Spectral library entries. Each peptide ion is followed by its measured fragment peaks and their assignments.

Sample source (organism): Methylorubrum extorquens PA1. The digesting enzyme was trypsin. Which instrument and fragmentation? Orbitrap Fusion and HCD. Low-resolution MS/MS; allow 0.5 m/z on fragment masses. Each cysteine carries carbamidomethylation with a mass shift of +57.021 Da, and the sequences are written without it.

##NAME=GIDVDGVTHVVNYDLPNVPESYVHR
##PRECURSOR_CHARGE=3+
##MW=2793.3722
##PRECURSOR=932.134
{171.10, 0.09} "b2", {175.09, 0.06} "y1"
{212.07, 0.38}, {272.19, 0.09}
{278.18, 0.06}, {283.11, 0.06}
{286.10, 0.08} "b3", {311.05, 0.16}
{312.11, 0.11}, {315.37, 0.07}
{376.07, 0.07}, {377.27, 0.06}
{444.14, 0.21}, {444.75, 0.09}
{450.00, 0.07}, {457.38, 0.08}
{509.19, 0.07}, {532.26, 0.09}
{585.31, 0.07}, {599.53, 0.29} "y10(2+)"
{600.67, 0.15}, {604.81, 0.07}
{612.32, 0.07}, {650.39, 0.07}
{655.88, 0.10} "y11(2+)", {658.09, 0.06}
{661.50, 0.07} "y5", {671.24, 0.07}
{689.19, 0.09}, {694.41, 0.09}
{741.33, 0.09}, {742.96, 0.11} "b14(2+)"
{749.42, 0.06}, {776.25, 0.10}
{787.06, 0.07}, {791.85, 0.08}
{815.53, 0.06}, {816.39, 0.07}
{825.64, 0.09}, {840.71, 0.06}
{845.57, 0.33}, {846.55, 0.22}
{847.61, 0.07}, {850.24, 0.13}
{870.47, 0.06} "y7-17", {887.46, 1.00} "y7"
{888.42, 0.64} "y7 M+1", {889.38, 0.29}
{891.27, 0.09}, {897.01, 0.17}
{905.24, 0.11} "b17(2+)", {906.47, 0.15}
{908.68, 0.10}, {910.77, 0.20}
{911.81, 0.07}, {914.20, 0.15}
{918.19, 0.20}, {919.30, 0.10}
{920.60, 0.11}, {923.57, 0.10}
{925.41, 0.08}, {926.54, 0.48} "parent-18(3+)"
{927.38, 0.10}, {929.37, 0.10}
{946.54, 0.09}, {958.08, 0.07}
{958.76, 0.08}, {961.58, 0.14}
{965.72, 0.08}, {967.34, 0.07}
{969.48, 0.06} "y8-17", {975.54, 0.07} "b10-18"
{976.14, 0.08}, {986.51, 0.09} "y8"
{1009.55, 0.07}, {1011.47, 0.10}
{1056.24, 0.07}, {1077.80, 0.06}
{1082.36, 0.07}, {1092.70, 0.10} "b11"
{1095.90, 0.07}, {1100.64, 0.10} "y9"
{1101.61, 0.06} "y9 M+1", {1107.26, 0.12}
{1137.62, 0.08}, {1161.91, 0.11}
{1170.14, 0.10}, {1187.44, 0.12}
{1188.08, 0.07}, {1197.51, 0.23} "y10"
{1198.77, 0.10}, {1199.71, 0.07}
{1200.70, 0.06}, {1236.50, 0.10}
{1272.48, 0.12}, {1308.00, 0.11}
{1310.83, 0.07}, {1312.90, 0.13} "y23(2+)"
{1597.82, 0.13} "b15", {1598.88, 0.13} "b15 M+1"
Estimated confidence: 99%

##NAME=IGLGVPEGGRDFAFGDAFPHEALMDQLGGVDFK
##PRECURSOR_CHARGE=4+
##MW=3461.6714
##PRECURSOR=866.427
{120.20, 0.04} "F immonium", {129.16, 0.04}
{143.21, 0.02}, {157.10, 0.04}
{169.10, 0.03}, {171.14, 0.05} "b2"
{225.14, 0.03}, {228.11, 0.06}
{235.17, 0.02}, {284.22, 0.02} "b3"
{294.11, 0.11} "y2", {295.03, 0.02}
{299.19, 0.15}, {327.11, 0.19}
{328.21, 0.03}, {338.19, 0.03}
{341.06, 0.04}, {395.24, 0.03}
{409.17, 0.03} "y3", {412.31, 0.15} "a5"
{413.38, 0.05}, {422.01, 0.02}
{440.32, 0.09} "b5", {458.34, 0.02}
{556.53, 0.02}, {565.29, 0.02} "y5"
{622.38, 0.05} "y6", {685.03, 0.03}
{719.19, 0.03}, {721.20, 0.03}
{735.37, 0.03} "y7", {743.45, 0.03}
{751.12, 0.04}, {752.77, 0.03}
{756.74, 0.03}, {757.76, 0.03}
{780.33, 0.03}, {794.72, 0.03}
{795.66, 0.03}, {801.94, 0.06}
{808.16, 0.05}, {809.94, 0.04}
{819.88, 0.03}, {829.23, 0.12} "y15(2+) or b24(3+)"
{830.19, 0.05}, {837.28, 0.03}
{857.55, 0.02}, {861.66, 0.02}
{862.60, 0.04}, {863.28, 0.04}
{901.66, 0.06}, {902.52, 0.06}
{925.92, 0.03}, {929.91, 0.03}
{933.92, 0.04}, {938.32, 0.07}
{943.71, 0.03}, {944.85, 0.03}
{945.75, 0.02}, {958.34, 0.05}
{972.60, 0.02}, {976.63, 0.06}
{977.88, 0.02}, {978.54, 0.04} "y9"
{979.74, 0.02}, {991.14, 0.03}
{1003.11, 0.10}, {1003.90, 0.04}
{1008.91, 1.00} "y28(3+)", {1009.78, 0.11}
{1023.13, 0.04}, {1024.21, 0.05} "y19(2+)"
{1042.10, 0.08}, {1055.43, 0.02}
{1060.91, 0.25} "y30(3+)", {1062.16, 0.04}
{1065.70, 0.03}, {1081.23, 0.04}
{1081.99, 0.02}, {1098.25, 0.03}
{1098.94, 0.03}, {1109.49, 0.03} "y10"
{1111.62, 0.04}, {1117.57, 0.07}
{1118.48, 0.04}, {1121.95, 0.02}
{1145.27, 0.06}, {1149.44, 0.04}
{1150.51, 0.03}, {1177.77, 0.03}
{1201.94, 0.05}, {1230.30, 0.02}
{1259.16, 0.04}, {1293.75, 0.03} "y12"
{1365.41, 0.04}, {1366.38, 0.10}
{1367.63, 0.06}, {1368.70, 0.05}
{1369.61, 0.03}, {1422.83, 0.02} "y13"
Estimated confidence: 99%

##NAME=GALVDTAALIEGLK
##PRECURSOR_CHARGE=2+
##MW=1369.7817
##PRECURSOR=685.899
{115.18, 0.18}, {136.13, 0.47}
{143.25, 0.26}, {147.11, 0.16} "y1"
{171.09, 0.10}, {175.17, 0.17}
{185.28, 0.20}, {197.18, 0.15}
{199.90, 0.20}, {212.34, 0.09}
{214.10, 0.21} "a3", {228.07, 0.10}
{235.22, 0.14}, {240.05, 0.13}
{242.07, 1.00} "b3", {243.02, 0.14}
{284.40, 0.11}, {285.20, 0.58}
{300.13, 0.13}, {306.12, 0.43}
{307.02, 0.18}, {311.22, 0.08}
{313.06, 0.13}, {317.26, 0.12} "y3"
{328.24, 0.14}, {329.09, 0.13}
{330.30, 0.09}, {341.11, 0.12} "b4"
{359.21, 0.16}, {362.31, 0.12}
{370.30, 0.18}, {381.24, 0.12}
{390.98, 0.11}, {404.30, 0.09}
{408.11, 0.15}, {414.24, 0.16}
{415.00, 0.09}, {432.44, 0.09}
{438.16, 0.13} "b5-18", {440.23, 0.11}
{445.05, 0.08}, {446.16, 0.13} "y4"
{449.28, 0.10}, {452.95, 0.09}
{471.35, 0.13}, {478.94, 0.10}
{491.22, 0.09}, {501.29, 0.09}
{525.92, 0.15}, {543.68, 0.09}
{544.55, 0.21}, {548.33, 0.37}
{549.31, 0.20}, {550.53, 0.13}
{551.45, 0.09}, {555.34, 0.15}
{556.22, 0.12}, {557.28, 0.09}
{559.30, 0.24} "y5", {567.36, 0.13}
{584.31, 0.14}, {605.50, 0.15}
{620.22, 0.09}, {661.78, 0.25}
{672.47, 0.21} "y6", {676.88, 0.12} "parent-18(2+)"
{677.61, 0.17}, {689.31, 0.16}
{695.56, 0.22}, {698.10, 0.12}
{705.05, 0.11}, {713.02, 0.15}
{714.39, 0.22}, {730.38, 0.10}
{743.39, 0.33} "y7", {744.84, 0.15}
{760.44, 0.11}, {772.58, 0.09}
{793.74, 0.14}, {812.32, 0.14} "b9"
{813.35, 0.09} "b9 M+1", {814.49, 0.18} "y8"
{829.42, 0.11}, {835.54, 0.15}
{836.60, 0.15}, {843.48, 0.33}
{871.93, 0.11}, {901.74, 0.14}
{915.61, 0.31} "y9", {935.42, 0.10}
{947.46, 0.09}, {958.45, 0.27}
{964.39, 0.09}, {965.65, 0.11}
{974.60, 0.34}, {1030.63, 0.68} "y10"
{1031.70, 0.21} "y10 M+1", {1087.88, 0.12}
{1088.53, 0.09}, {1129.57, 0.16} "y11"
Estimated confidence: 99%

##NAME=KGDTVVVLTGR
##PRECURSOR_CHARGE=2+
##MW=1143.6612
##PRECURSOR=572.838
{129.14, 0.70}, {157.13, 0.56} "y1-18"
{158.15, 0.20}, {168.09, 0.10} "b2-18"
{169.11, 0.24} "b2-17", {175.14, 0.48} "y1"
{185.05, 0.21}, {186.15, 0.13} "b2"
{187.14, 0.23}, {199.17, 0.12}
{246.11, 0.19}, {255.31, 0.12}
{256.03, 0.11}, {258.05, 0.17}
{266.00, 0.09}, {283.19, 0.15} "b3-18"
{284.12, 0.23} "b3-17", {285.18, 0.11}
{287.79, 0.10}, {296.05, 0.10}
{301.05, 0.37} "b3", {302.20, 0.09}
{318.15, 0.10}, {327.13, 0.10}
{333.03, 0.19}, {341.07, 0.11}
{355.18, 0.27}, {359.14, 0.14}
{384.19, 0.15} "b4-18", {385.14, 0.10}
{402.03, 0.20}, {406.37, 0.11}
{408.11, 0.10}, {411.75, 0.13}
{435.31, 0.10}, {440.47, 0.15}
{446.27, 0.25} "y4", {454.61, 0.15}
{456.40, 0.13}, {457.14, 0.11}
{460.38, 0.17}, {466.17, 0.12}
{472.29, 0.11}, {473.23, 0.17}
{481.48, 0.15}, {483.22, 0.14}
{498.65, 0.13}, {499.74, 0.10}
{501.30, 0.31} "b5", {502.72, 0.24}
{505.20, 0.09}, {507.70, 0.12}
{520.67, 0.10}, {524.28, 0.10}
{528.24, 0.11}, {536.78, 0.11}
{540.49, 0.11}, {541.62, 0.14}
{545.41, 0.61} "y5", {546.38, 0.18} "y5 M+1"
{551.31, 0.18}, {552.07, 0.11}
{555.12, 0.15}, {555.91, 0.17}
{563.68, 0.52} "parent-18(2+)", {564.43, 0.99}
{582.76, 0.29}, {583.46, 0.15}
{587.23, 0.19}, {600.36, 0.20} "b6"
{644.50, 0.96} "y6", {645.45, 0.31} "y6 M+1"
{658.89, 0.27}, {666.19, 0.14}
{670.08, 0.11}, {675.50, 0.32}
{694.57, 0.10}, {742.45, 0.10}
{743.53, 0.23} "y7", {744.59, 0.13} "y7 M+1"
{747.49, 0.35}, {751.56, 0.09}
{759.33, 0.10}, {770.32, 0.11}
{771.39, 0.09}, {812.69, 0.09}
{830.42, 0.09}, {844.59, 0.72} "y8"
{845.57, 0.16} "y8 M+1", {848.44, 0.72}
{858.39, 0.09}, {913.71, 0.10}
{953.44, 0.10}, {959.58, 0.34} "y9"
{960.60, 0.14} "y9 M+1", {961.47, 0.38}
{980.70, 0.11}, {998.70, 0.12}
{1016.58, 1.00} "y10", {1017.59, 0.70} "y10 M+1"
Estimated confidence: 99%

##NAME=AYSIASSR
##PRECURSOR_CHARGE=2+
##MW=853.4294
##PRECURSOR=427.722
{110.18, 0.04}, {115.22, 0.03}
{120.22, 0.09}, {129.27, 0.08}
{130.15, 0.04}, {136.09, 0.97} "Y immonium"
{137.15, 0.06}, {147.19, 0.03}
{155.14, 0.09}, {157.13, 0.08} "y1-18"
{158.09, 0.05}, {159.15, 0.04}
{173.05, 0.16}, {175.15, 0.13} "y1"
{177.18, 0.02}, {181.23, 0.03}
{185.18, 0.05}, {186.16, 0.02}
{201.15, 0.06}, {207.07, 0.96} "a2"
{208.15, 0.10}, {209.14, 0.04}
{212.12, 0.02}, {223.09, 0.02}
{226.47, 0.02}, {235.05, 0.23} "b2"
{236.18, 0.04}, {239.92, 0.02}
{245.13, 0.03}, {251.06, 0.06}
{254.11, 0.04}, {257.09, 0.08}
{258.16, 0.03}, {262.20, 0.05} "y2"
{267.34, 0.03}, {272.18, 0.06}
{278.15, 0.03}, {291.27, 0.02}
{301.82, 0.04}, {304.03, 0.15} "b3-18"
{305.04, 0.02}, {314.11, 0.02}
{315.45, 0.02}, {316.99, 0.02}
{318.10, 0.02}, {322.05, 0.12} "b3"
{323.22, 0.04}, {325.90, 0.09}
{331.02, 0.02}, {332.13, 0.03}
{334.67, 0.07}, {335.50, 0.06}
{346.17, 0.02}, {349.13, 0.19} "y3"
{350.20, 0.05} "y3 M+1", {351.24, 0.02}
{352.38, 0.02}, {355.02, 0.02}
{359.39, 0.03}, {362.04, 0.04}
{375.03, 0.03}, {383.12, 0.04}
{385.31, 0.02}, {385.98, 0.02}
{387.18, 0.03}, {388.28, 0.02}
{389.26, 0.05}, {396.77, 0.03}
{398.91, 0.02}, {402.17, 0.03}
{403.26, 0.04}, {408.29, 0.03}
{409.94, 0.04}, {417.17, 0.02}
{418.54, 0.04}, {419.49, 0.05}
{420.19, 0.72} "y4", {421.18, 0.11} "y4 M+1"
{424.26, 0.02}, {430.33, 0.04}
{451.05, 0.03}, {495.16, 0.04}
{496.21, 0.02}, {497.29, 0.02}
{513.37, 0.02}, {531.41, 0.15}
{532.51, 0.04}, {533.40, 0.26} "y5"
{534.48, 0.06} "y5 M+1", {543.04, 0.02}
{590.34, 0.02}, {598.29, 0.02}
{602.43, 0.06}, {603.39, 0.04}
{620.38, 1.00} "y6", {621.40, 0.20} "y6 M+1"
{622.16, 0.03}, {630.38, 0.06}
{631.51, 0.03}, {670.36, 0.03}
Estimated confidence: 99%